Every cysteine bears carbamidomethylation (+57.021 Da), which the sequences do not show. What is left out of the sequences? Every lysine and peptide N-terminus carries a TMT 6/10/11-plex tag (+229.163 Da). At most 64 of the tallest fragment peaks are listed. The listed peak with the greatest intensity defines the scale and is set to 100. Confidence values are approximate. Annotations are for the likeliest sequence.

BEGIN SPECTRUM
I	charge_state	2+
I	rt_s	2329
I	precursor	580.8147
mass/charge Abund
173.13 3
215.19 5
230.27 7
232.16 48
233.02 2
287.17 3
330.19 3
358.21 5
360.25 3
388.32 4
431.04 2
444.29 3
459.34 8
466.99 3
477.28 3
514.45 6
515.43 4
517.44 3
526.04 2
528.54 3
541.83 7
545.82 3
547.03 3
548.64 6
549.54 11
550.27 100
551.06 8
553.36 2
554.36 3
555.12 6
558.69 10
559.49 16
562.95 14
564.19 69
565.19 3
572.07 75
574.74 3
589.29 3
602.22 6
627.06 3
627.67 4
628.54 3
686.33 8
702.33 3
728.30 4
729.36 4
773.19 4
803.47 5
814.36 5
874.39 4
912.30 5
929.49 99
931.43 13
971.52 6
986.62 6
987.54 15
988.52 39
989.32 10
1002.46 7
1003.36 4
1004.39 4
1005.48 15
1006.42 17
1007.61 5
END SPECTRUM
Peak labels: 215.19 -> y2-NH3 | 232.16 -> y2 | 287.17 -> b1 | 330.19 -> y3-NH3 | 360.25 -> a2 | 388.32 -> b2 | 459.34 -> b3 | 554.36 -> b4-H2O | 572.07 -> precursor-H2O²⁺ | 589.29 -> y5 | 686.33 -> b5 | 702.33 -> y6 | 814.36 -> b6 | 874.39 -> y8 | 929.49 -> b7 | 986.62 -> b8
Ranking: {"GTALNQDGR": "99%"}
PTMs: only the fixed ones | Molecular formula: C44[13C]4H82N15[15N]O17 | Theoretical neutral mass: 1159.6148 Da | Precursor mass error: +0.0 ppm | Intensity explained: 37% | Protein's organism: Paratrimastix pyriformis | Residues whose order the peaks leave open: none

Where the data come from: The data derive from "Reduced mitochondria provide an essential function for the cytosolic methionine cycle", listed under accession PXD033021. The biological material was derived from Paratrimastix pyriformis. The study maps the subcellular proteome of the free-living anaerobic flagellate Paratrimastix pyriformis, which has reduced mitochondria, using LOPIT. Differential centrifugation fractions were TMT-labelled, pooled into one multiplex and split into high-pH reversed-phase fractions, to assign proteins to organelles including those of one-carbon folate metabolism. Recorded for this sample: material: cells; tmt channels: differential centrifugation subcellular fractions (LOPIT). The enzyme used for digestion was trypsin. Instrument: Orbitrap Fusion, CID. The fragment scans are low resolution (about ±0.5 m/z).